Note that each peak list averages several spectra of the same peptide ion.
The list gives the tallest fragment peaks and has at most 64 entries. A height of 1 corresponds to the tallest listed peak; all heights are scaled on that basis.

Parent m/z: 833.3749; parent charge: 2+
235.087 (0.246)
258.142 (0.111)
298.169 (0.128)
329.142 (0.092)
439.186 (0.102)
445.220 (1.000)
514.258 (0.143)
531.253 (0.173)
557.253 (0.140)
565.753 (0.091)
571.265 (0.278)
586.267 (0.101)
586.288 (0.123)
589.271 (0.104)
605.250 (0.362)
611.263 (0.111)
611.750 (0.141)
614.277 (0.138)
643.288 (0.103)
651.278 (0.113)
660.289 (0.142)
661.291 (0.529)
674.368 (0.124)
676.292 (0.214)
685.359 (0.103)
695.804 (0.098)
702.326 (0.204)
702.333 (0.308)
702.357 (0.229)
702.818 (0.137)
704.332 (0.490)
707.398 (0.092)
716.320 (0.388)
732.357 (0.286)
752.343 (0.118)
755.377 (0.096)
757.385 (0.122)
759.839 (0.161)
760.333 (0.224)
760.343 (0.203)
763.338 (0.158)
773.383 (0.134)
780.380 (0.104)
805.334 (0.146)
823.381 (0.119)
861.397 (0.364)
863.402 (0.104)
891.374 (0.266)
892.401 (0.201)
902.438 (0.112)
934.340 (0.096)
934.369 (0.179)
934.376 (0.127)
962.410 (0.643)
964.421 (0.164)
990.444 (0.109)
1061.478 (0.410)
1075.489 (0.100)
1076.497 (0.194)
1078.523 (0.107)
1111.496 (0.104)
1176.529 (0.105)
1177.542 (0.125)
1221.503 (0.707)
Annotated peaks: {"235.087": "y2 +SE", "445.220": "y4 +PI", "605.250": "y5 +C[Carbamidomethyl]", "676.292": "y6 +A", "805.334": "y7 +E", "934.376": "y8 +E", "258.142": "b2 +KE", "514.258": "b4 +QQ", "732.357": "b6 +AF", "861.397": "b7 +E", "990.444": "b8 +E", "1061.478": "b9 +A", "531.253": "b9++", "1221.503": "b10 +C[Carbamidomethyl]", "611.263": "b10++", "716.320": "b12++ +PI", "759.839": "b13++ +S", "651.278": "b11-NH3++", "298.169": "PIS internal", "760.333": "b13++ isotope", "760.343": "b13++ isotope"}
Candidate: KEQQAFEEAC[Carbamidomethyl]PISE (very high)
Calculated monoisotopic mass: 1664.7352 Da | Intensity explained: 44% | Cleavages seen: 9 of 13

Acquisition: Taxonomy: Zea mays. Ions fragmented via CID.